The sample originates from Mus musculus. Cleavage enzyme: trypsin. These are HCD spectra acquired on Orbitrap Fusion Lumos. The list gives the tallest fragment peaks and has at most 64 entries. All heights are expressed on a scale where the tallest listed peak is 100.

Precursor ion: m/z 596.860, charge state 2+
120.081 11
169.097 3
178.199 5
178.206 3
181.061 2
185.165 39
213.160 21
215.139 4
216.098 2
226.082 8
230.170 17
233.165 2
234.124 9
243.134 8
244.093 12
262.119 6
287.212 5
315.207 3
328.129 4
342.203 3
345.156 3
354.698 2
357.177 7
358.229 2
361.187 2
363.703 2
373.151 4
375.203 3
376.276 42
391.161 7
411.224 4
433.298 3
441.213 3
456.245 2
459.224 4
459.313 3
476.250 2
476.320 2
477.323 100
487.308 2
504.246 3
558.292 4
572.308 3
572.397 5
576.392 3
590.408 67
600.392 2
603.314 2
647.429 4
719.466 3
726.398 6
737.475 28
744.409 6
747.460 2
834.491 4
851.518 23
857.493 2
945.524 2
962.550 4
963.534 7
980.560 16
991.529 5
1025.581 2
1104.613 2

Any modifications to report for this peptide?
Yes. The peptide carries the following: a TMT 6/10/11-plex tag on K8.

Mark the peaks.
376.276: y1 +K(tmt); 477.323: y2 +T; 590.408: y3 +L; 737.475: y4 +F; 851.518: y5 +N; 980.560: y6 +E; 213.160: b2 +VL; 342.203: b3 +E; 456.245: b4 +N; 603.314: b5 +F; 459.313: y2-H2O; 572.397: y3-H2O; 719.466: y4-H2O; 834.491: y5-NH3; 962.550: y6-H2O; 963.534: y6-NH3; 185.165: a2; 215.139: int. LT; 216.098: int. EN-CO; 226.082: int. EN-H2O; 234.124: int. NF-CO; 243.134: int. LE; 244.093: int. EN; 262.119: int. NF; 357.177: int. LEN; 373.151: int. ENF-H2O; 375.203: int. NFL; 391.161: int. ENF; 476.250: int. NFLT; 504.246: int. LENF; 120.081: immonium F; 230.170: intact tag

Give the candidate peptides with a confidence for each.
VLENFLTK(tmt)
Posterior probability: 0.99

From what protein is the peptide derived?
E3 ubiquitin/ISG15 ligase TRIM25 (Trim25, Q61510), residues 445 to 452.